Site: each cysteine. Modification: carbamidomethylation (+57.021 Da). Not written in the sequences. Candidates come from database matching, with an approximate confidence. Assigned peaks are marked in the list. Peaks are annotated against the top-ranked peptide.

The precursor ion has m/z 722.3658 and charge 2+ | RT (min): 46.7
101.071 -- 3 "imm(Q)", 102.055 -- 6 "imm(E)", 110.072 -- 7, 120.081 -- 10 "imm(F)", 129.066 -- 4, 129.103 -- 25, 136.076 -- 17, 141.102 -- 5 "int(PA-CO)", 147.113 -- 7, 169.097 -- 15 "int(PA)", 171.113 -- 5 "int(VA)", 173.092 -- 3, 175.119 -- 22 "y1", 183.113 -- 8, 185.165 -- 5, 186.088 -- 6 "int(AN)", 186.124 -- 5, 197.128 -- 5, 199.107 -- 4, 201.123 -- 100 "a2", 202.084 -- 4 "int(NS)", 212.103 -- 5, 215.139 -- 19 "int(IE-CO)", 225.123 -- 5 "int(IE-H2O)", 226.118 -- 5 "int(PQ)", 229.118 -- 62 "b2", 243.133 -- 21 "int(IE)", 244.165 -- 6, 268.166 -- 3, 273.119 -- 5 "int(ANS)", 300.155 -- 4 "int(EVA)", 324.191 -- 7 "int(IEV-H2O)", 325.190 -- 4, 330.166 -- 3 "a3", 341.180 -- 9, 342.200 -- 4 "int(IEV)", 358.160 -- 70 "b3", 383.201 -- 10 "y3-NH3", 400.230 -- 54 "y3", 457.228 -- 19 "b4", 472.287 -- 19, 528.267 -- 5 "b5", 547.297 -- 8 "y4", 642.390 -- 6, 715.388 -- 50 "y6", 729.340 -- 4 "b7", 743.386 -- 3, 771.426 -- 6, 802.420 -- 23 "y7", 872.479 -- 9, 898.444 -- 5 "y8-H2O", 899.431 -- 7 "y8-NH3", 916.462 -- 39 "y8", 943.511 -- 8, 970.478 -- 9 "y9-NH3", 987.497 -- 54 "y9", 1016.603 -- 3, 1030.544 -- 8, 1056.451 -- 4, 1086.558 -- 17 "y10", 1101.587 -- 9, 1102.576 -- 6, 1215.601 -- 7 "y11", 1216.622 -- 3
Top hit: DIEVANSPAFPQR
Reliability: secure
Other possibilities: none
PTMs: none; Elemental formula: C63H98N18O21; Precursor mass error: +1.1 ppm; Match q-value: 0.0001; Taxon: Mus musculus; Measured neutral mass: 1442.717 Da; Stretches of unproven order: D1-I2, P8-A9, P11-Q12

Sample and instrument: The sample comes from Mus musculus. The sample: strain: E14 mouse embryonic stem cells; material: cell lysate; genotype: stable expression of human PADI4; extract: cyclic peptide pull-down. The enzyme used for digestion was trypsin. Note that the data were acquired on Q Exactive with HCD fragmentation.